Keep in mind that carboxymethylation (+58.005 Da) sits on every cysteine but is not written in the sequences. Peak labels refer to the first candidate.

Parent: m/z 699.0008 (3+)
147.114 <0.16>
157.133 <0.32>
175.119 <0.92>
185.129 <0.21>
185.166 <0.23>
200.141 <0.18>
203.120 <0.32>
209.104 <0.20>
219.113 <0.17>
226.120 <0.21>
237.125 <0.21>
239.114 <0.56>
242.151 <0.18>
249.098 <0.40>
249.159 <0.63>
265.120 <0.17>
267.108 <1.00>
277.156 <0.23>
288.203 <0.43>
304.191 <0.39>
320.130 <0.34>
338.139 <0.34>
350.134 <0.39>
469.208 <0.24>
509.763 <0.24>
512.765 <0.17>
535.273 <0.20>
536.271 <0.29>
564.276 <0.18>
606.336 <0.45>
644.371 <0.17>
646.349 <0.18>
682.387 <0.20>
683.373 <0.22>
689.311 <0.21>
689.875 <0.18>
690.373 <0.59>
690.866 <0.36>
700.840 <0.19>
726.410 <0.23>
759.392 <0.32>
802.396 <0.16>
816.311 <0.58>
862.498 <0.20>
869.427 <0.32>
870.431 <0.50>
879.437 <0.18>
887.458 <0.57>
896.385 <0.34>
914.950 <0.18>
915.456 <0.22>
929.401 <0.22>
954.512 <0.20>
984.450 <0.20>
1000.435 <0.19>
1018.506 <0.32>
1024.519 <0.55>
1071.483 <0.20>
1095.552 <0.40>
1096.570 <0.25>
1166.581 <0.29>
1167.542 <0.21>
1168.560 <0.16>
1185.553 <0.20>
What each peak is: 644.371: y5, 759.392: y6, 887.458: y7, 1024.519: y8, 512.765: y8++, 1095.552: y9, 1166.581: y10, 879.437: y15++, 914.950: y16++, 267.108: b2, 338.139: b3, 816.311: b7, 929.401: b8, 1000.435: b9, 1071.483: b10, 242.151: y2-H2O, 870.431: y7-NH3, 249.098: b2-H2O, 320.130: b3-H2O, 239.114: a2, 915.456: y16++ isotope
ID: HEAFESDLAAHQDRVEQI
Probability: 0.99
Not ruled out: none found
PTMs: none
Chemical formula: C89H135N27O32
Calculated monoisotopic mass: 2093.9766 Da
Bond coverage: 9 of 17
Precursor neutral mass: 2093.981 Da
Cleavage: one end was not made by the enzyme
Residues whose order the peaks leave open: H1-E2, F4-D7, R14-I18

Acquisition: Species in the dataset: Callithrix jacchus and Mus musculus. Sample conditions: health: normal; time: adult; extract: postsynaptic density fraction. Digested with trypsin. Instrument used: Q Exactive HF-X. Fragmentation used: HCD.